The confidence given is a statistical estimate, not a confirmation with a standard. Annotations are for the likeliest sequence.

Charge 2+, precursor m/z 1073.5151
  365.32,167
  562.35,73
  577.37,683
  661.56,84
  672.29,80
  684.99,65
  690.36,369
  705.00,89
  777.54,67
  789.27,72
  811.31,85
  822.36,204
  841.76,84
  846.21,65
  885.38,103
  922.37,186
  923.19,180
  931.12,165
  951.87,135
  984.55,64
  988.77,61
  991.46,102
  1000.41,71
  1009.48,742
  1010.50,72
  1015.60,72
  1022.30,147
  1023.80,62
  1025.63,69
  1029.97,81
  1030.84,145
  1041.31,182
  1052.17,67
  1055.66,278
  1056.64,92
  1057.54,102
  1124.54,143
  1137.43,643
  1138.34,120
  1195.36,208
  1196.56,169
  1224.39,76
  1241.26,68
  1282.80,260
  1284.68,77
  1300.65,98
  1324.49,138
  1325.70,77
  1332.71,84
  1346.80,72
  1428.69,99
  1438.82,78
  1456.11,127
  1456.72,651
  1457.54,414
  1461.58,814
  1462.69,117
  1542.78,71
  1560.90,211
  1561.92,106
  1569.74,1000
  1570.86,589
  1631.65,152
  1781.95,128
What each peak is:
y3	365.32
y5	577.37
y6-H2O	672.29
y6	690.36
y7	789.27
b8	822.36
y8	846.21
y17 2+	931.12
y18 2+	988.77
y9-H2O or b19-H2O 2+	991.46
b19 2+	1000.41
y9	1009.48
y9 iso1	1010.50
b10	1022.30
y10	1124.54
b11	1137.43
b11 iso1	1138.34
y11	1195.36
b12	1300.65
y12	1324.49
a14	1428.69
b14-H2O	1438.82
b14	1456.72
b14 iso1	1457.54
y13	1461.58
y13 iso1	1462.69
y14-H2O	1542.78
y14	1560.90
y14 iso1	1561.92
b15	1569.74
b15 iso1	1570.86
y15	1631.65
b17	1781.95
Proposed peptides: {"LGDQTAVHEADYGVLPDMSK": "99%"}
Modifications: none | Share of listed intensity explained: 72% | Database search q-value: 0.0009 | Neutral mass: 2145.016 Da

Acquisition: The study examines how salt (NaCl) concentration in the growth medium affects squalene metabolism in the thraustochytrid Thraustochytrium sp. ATCC 26185. Cells grown at 0 and 5 g/L NaCl were harvested at the point of highest specific squalene productivity and compared by fractionated proteomics. Recorded for this sample: organism: Thraustochytrium sp; strain: ATCC 26185; material: cells; treatment: NaCl 0 g/L. Protease used: trypsin. Fragmentation was carried out by CID. The fragment scans are low resolution (about ±0.5 m/z).